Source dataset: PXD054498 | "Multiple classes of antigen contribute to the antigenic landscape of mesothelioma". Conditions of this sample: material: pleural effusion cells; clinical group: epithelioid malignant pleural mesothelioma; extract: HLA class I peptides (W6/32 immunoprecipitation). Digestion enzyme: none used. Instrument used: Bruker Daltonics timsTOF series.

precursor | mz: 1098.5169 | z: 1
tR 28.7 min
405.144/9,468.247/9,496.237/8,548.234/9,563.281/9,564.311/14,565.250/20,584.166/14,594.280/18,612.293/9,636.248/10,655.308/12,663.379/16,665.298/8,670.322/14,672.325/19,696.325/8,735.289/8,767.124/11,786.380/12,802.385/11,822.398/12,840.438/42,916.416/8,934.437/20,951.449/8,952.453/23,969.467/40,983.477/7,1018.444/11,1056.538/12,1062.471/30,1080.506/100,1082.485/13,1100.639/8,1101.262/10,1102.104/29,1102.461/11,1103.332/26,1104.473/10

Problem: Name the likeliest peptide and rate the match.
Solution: EEIGSRNFF
Estimated probability: 0.99

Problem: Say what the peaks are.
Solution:
b6-NH3: 655.308
y5: 670.322
b6: 672.325
b7: 786.380
y7-H2O: 822.398
y7: 840.438
b8-NH3: 916.416
y8-H2O: 951.449
y8-NH3: 952.453
y8: 969.467
p-H2O: 1080.506

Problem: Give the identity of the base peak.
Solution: The ion at m/z 1080.506 is p-H2O, corresponding to the whole peptide after loss of water.

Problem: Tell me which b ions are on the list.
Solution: b6 and b7.

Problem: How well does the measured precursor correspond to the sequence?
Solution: Taking 1098.5214 as the calculated m/z, the error equals -4.1 ppm.